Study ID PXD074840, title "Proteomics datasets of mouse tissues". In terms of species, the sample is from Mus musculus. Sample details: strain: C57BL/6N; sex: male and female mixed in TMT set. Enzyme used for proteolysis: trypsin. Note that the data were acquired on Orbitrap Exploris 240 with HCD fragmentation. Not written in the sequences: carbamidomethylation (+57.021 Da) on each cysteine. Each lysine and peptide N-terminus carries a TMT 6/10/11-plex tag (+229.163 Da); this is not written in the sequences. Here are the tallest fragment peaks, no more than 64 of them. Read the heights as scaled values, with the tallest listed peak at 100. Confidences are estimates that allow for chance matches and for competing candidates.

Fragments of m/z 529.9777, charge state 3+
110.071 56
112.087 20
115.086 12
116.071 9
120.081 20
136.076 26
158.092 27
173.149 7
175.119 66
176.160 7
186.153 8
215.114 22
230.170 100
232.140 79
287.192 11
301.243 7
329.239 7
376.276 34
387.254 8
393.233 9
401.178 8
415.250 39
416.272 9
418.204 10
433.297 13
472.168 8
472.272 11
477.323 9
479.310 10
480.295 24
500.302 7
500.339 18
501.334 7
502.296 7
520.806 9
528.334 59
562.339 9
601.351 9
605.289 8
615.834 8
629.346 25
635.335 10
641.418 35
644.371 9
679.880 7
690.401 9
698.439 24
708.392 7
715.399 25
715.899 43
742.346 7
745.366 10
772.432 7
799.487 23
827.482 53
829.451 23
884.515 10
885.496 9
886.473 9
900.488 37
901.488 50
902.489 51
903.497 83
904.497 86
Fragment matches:
  376.276 y1
  433.297 y2
  562.339 y3
  690.401 y4
  480.295 y6^2
  329.239 b1
  500.302 b3
  629.346 b4
  416.272 y2-NH3
  301.243 a1
  601.351 a4
  112.087 imm R-NH3
  230.170 tag ion
Candidate: VNGELRQEGK, 0.90
Mods: only the fixed ones
Formula: C62[13C]8H120N18[15N]2O21
Calculated mass: 1586.9146 Da
Share of listed intensity explained: 19%
Bond coverage: 7 of 9
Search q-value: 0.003
From protein: Oxaloacetate tautomerase FAHD1, mitochondrial (Fahd1, Q8R0F8)
Organism: Mus musculus
Precursor neutral mass: 1586.911 Da